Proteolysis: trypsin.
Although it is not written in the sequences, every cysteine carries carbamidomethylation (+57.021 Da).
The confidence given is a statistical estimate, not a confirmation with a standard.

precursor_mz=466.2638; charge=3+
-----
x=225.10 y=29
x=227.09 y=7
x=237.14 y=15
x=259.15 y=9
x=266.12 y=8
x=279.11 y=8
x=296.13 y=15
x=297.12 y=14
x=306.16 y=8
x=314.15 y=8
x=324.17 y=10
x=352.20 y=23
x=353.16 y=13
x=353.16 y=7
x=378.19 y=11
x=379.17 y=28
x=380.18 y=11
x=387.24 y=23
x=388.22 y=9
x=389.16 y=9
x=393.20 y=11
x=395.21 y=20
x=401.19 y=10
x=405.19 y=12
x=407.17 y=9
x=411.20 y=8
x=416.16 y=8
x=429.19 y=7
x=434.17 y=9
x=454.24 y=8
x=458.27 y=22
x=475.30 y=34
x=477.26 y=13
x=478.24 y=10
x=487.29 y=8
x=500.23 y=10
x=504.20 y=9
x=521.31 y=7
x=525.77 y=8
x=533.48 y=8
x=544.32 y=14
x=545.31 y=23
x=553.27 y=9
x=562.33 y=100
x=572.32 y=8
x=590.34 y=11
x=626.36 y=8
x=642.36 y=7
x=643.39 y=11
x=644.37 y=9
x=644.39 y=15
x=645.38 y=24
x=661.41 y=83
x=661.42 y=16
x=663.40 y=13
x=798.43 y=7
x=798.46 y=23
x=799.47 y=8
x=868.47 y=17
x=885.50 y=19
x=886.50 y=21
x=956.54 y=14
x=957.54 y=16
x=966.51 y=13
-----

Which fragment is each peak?
* 562.33 = y5
* 661.41 = y6
* 475.30 = y4
* 387.24 = y3-NH3
* 545.31 = y5-NH3
* 798.46 = y7
* 458.27 = y4-NH3
* 886.50 = y8 isotope
* 885.50 = y8
* 868.47 = y8-NH3
* 957.54 = y9 isotope
* 544.32 = y5-H2O
* 956.54 = y9
* 643.39 = y6-H2O
* 324.17 = int SHV
* 259.15 = y2-NH3
* 314.15 = int NQA
* 411.20 = int SHVS
* 306.16 = int SHV-H2O

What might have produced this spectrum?
VVNQASHVSAKTR (very high, 99%)

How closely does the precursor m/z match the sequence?
The deviation from the calculated m/z of 466.2600 is +8.1 ppm.